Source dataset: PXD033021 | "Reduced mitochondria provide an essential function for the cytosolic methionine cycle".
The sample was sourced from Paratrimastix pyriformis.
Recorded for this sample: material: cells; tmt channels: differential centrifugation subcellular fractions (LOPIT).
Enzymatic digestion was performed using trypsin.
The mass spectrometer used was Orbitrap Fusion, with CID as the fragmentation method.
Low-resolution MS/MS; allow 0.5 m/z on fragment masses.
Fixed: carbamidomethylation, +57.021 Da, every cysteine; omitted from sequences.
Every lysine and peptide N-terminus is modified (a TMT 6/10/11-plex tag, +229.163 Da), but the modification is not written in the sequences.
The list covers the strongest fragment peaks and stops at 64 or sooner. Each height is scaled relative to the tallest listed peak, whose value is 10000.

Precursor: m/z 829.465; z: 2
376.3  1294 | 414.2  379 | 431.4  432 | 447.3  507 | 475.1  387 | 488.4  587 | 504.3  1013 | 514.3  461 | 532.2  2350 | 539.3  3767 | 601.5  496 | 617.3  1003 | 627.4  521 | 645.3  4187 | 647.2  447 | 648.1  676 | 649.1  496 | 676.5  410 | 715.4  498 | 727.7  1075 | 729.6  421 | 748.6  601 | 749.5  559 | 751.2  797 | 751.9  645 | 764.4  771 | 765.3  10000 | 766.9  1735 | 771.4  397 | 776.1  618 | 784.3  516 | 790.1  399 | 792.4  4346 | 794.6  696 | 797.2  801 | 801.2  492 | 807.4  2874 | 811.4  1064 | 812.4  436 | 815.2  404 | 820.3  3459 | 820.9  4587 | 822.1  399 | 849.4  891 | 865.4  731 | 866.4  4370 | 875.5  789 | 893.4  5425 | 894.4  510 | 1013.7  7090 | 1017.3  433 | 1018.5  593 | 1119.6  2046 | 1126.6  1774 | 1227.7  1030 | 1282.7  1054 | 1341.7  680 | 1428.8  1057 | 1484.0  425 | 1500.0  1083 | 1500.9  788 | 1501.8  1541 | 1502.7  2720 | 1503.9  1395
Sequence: SNTIFTPEYK
Confidence: secure, 99%
Close rivals: none in contention
Chemical formula: C71[13C]8H122N14[15N]2O22
Explained intensity: 64%
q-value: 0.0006
Taxon: Paratrimastix pyriformis
Observed mass: 1656.915 Da
Specificity: one end was not made by the enzyme
Residues whose order the peaks leave open: P7-E8
Assigned peaks: 376.3 = y1, 414.2 = b2-NH3, 504.3 = a3, 514.3 = b3-H2O, 532.2 = b3, 539.3 = y2, 617.3 = a4, 627.4 = b4-H2O, 645.3 = b4, 764.4 = a5, 765.3 = y4, 792.4 = b5, 820.9 = parent-H2O^2, 849.4 = y5-NH3, 866.4 = y5, 875.5 = b6-H2O, 893.4 = b6, 894.4 = b6 13C, 1013.7 = y6, 1119.6 = b8, 1126.6 = y7, 1227.7 = y8, 1282.7 = b9, 1341.7 = y9